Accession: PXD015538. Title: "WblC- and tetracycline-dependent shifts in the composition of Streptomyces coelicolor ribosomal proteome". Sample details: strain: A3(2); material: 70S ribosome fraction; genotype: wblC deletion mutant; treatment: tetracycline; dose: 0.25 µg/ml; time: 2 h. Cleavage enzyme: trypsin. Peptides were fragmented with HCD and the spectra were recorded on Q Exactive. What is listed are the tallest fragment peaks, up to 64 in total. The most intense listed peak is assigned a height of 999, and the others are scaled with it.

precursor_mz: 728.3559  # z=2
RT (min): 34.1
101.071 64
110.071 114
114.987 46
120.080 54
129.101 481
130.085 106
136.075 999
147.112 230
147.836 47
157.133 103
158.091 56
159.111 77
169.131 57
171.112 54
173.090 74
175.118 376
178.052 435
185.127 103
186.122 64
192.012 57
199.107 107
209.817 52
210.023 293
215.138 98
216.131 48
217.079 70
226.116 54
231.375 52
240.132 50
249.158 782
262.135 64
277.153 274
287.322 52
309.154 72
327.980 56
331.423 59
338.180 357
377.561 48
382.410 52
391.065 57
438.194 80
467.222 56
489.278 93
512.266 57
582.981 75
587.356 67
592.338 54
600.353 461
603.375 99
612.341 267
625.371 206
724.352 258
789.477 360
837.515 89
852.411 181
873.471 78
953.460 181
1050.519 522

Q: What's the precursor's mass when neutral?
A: The neutral mass is 1454.697 Da, from (m/z − 1.00728) × 2.

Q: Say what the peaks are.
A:
101.071 imm Q
136.075 imm Y
158.091 y1-NH3
171.112 int PT-CO
175.118 y1
199.107 int PT
249.158 a2
277.153 b2
338.180 y2
467.222 y3
724.352 y6
852.411 y7
953.460 y8
1050.519 y9

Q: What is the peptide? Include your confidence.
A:
1. LYEPTQGSIEYR, high, 99%

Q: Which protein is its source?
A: Peptide transport system ATP-binding subunit (bldKE, Q8CJS2), residues 87 to 98.

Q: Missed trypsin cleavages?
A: No missed sites.

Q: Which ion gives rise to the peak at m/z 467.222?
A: m/z: 467.222 | Ion: y3 | Description: the last 3 residues (EYR), charge 1+